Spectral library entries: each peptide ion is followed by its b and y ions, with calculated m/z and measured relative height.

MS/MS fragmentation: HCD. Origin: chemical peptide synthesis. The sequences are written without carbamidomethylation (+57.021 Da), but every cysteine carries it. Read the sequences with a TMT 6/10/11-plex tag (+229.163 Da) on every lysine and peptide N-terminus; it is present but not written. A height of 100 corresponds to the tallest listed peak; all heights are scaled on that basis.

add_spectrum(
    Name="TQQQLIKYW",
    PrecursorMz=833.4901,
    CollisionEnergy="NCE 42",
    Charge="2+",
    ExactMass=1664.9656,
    peakList=[(205.097, 3, "y1"), (331.218, 37, "b1"), (368.160, 12, "y2"), (459.276, 39, "b2"), (476.297, 12, "y5++"), (587.335, 48, "b3"), (604.355, 16, "y7++"), (649.913, 8, "b7++"), (715.394, 100, "b4"), (725.418, 35, "y3"), (828.478, 72, "b5"), (838.502, 17, "y4"), (941.562, 32, "b6"), (951.586, 10, "y5"), (1079.645, 7, "y6")]
)

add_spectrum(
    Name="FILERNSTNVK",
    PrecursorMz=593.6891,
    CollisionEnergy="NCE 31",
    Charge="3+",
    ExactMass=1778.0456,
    peakList=[(376.276, 100, "y1"), (444.779, 33, "b5++"), (524.309, 67, "y7++"), (701.914, 67, "y10++"), (732.449, 33, "b4")]
)

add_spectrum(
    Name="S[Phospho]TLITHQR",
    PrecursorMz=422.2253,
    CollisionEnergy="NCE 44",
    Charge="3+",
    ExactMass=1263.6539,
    peakList=[(175.119, 100, "y1"), (220.622, 41, "y3++"), (271.146, 7, "y4++"), (303.178, 53, "y2"), (397.169, 31, "b1"), (440.236, 52, "y3"), (498.216, 12, "b2"), (541.284, 74, "y4"), (611.300, 12, "b3"), (654.368, 13, "y5")]
)

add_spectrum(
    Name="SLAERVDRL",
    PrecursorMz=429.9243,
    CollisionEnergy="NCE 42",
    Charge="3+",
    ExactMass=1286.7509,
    peakList=[(132.102, 5, "y1"), (288.203, 48, "y2"), (317.202, 100, "b1"), (329.703, 10, "y5++"), (393.737, 25, "b5++"), (403.230, 22, "y3"), (429.743, 16, "y7++"), (430.286, 99, "b2"), (443.271, 3, "b6++"), (500.785, 44, "b7++"), (501.323, 54, "b3"), (502.298, 28, "y4"), (630.366, 19, "b4")]
)

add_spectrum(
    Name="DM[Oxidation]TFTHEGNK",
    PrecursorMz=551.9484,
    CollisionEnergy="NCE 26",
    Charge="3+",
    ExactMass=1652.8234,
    peakList=[(407.224, 50, "y5++"), (457.748, 17, "y6++"), (489.731, 50, "b6++"), (531.282, 50, "y7++"), (547.340, 100, "y3"), (554.253, 83, "b7++"), (582.763, 17, "b8++"), (676.383, 67, "y4"), (841.396, 33, "b5")]
)

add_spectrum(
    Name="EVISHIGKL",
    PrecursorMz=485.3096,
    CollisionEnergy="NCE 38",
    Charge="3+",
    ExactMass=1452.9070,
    peakList=[(359.213, 16, "b1"), (398.232, 23, "b5++"), (398.766, 4, "y5++"), (442.282, 3, "y6++"), (454.774, 2, "b6++"), (458.281, 31, "b2"), (483.285, 2, "b7++"), (489.360, 9, "y2"), (546.381, 100, "y3"), (571.365, 30, "b3"), (658.397, 63, "b4"), (659.465, 26, "y4"), (795.456, 6, "b5"), (883.556, 2, "y6")]
)

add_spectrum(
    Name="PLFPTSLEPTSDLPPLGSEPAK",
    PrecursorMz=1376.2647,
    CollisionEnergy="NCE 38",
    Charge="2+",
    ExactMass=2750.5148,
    peakList=[(327.223, 3, "b1"), (376.276, 33, "y1"), (440.307, 84, "b2"), (447.313, 4, "y2"), (544.366, 100, "y3"), (587.375, 100, "b3"), (673.408, 10, "y4"), (684.428, 3, "b4"), (760.440, 10, "y5"), (785.476, 10, "b5"), (817.462, 21, "y6"), (872.508, 17, "b6"), (930.546, 3, "y7"), (985.592, 13, "b7"), (1027.599, 13, "y8"), (1114.635, 32, "b8"), (1124.651, 59, "y9"), (1237.735, 10, "y10"), (1312.735, 1, "b10"), (1352.762, 2, "y11"), (1439.794, 2, "y12"), (1514.794, 11, "b12"), (1627.878, 4, "b13"), (1637.895, 4, "y14")]
)

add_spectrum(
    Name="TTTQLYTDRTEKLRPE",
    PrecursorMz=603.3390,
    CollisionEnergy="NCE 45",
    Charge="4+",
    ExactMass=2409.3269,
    peakList=[(148.060, 9, "y1"), (245.113, 79, "y2"), (331.218, 42, "b1"), (401.214, 12, "y3"), (419.921, 26, "y8+++"), (432.266, 59, "b2"), (436.282, 14, "y5++"), (500.803, 8, "y6++"), (514.298, 11, "y4"), (533.313, 67, "b3"), (551.327, 34, "y7++"), (583.995, 4, "y12+++"), (629.377, 21, "y8++"), (655.351, 4, "b9++"), (660.363, 8, "y14+++"), (661.372, 100, "b4"), (686.891, 4, "y9++"), (694.046, 6, "y15+++"), (737.415, 15, "y10++"), (770.396, 7, "b11++"), (774.456, 30, "b5"), (818.946, 10, "y11++"), (875.488, 7, "y12++"), (937.519, 6, "b6"), (939.518, 5, "y13++"), (990.042, 6, "y14++"), (1040.565, 6, "y15++"), (1153.594, 5, "b8")]
)